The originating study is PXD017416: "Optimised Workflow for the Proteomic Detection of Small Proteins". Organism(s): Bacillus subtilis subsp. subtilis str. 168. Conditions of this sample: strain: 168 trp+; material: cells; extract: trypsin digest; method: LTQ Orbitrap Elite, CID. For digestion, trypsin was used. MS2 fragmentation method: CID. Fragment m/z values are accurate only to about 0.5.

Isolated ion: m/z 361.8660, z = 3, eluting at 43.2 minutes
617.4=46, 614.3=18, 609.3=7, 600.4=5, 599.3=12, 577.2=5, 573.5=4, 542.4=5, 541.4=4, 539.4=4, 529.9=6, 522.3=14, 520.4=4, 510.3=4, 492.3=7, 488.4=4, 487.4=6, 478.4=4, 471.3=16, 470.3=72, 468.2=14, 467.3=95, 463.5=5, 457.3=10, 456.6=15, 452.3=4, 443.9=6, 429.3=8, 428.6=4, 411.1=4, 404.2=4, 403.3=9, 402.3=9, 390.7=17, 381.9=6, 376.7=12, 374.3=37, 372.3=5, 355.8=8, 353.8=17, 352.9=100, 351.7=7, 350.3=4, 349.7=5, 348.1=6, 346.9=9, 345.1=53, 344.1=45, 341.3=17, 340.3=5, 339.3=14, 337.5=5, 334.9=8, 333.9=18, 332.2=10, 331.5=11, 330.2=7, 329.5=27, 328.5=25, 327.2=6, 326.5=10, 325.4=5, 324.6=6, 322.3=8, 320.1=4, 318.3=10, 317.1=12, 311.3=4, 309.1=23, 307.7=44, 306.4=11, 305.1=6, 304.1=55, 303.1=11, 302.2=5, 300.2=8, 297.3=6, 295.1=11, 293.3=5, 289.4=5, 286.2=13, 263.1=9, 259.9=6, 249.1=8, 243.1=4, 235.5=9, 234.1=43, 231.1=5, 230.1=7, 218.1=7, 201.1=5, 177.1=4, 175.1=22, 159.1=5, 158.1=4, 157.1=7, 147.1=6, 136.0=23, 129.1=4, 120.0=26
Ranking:
#1 KVIEFYER - very strong
PTMs: none
Calculated monoisotopic mass: 1082.5760 Da
Precursor mass error: +0.1 ppm
Matched intensity: 36%
Bonds covered: 5 of 7
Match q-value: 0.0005
Protein: Aryl-phospho-beta-D-glucosidase BglH (bglH, P40740)
Order taken from the database: K1-I3
Labelled peaks: {"120.0": "F immonium", "136.0": "Y immonium", "175.1": "y1", "304.1": "y2", "307.7": "y4^2+", "309.1": "b5^2+", "341.3": "b3", "390.7": "b6^2+", "467.3": "y3", "468.2": "y3 M+1", "470.3": "b4", "471.3": "b4 M+1", "599.3": "b5-H2O", "614.3": "y4", "617.4": "b5"}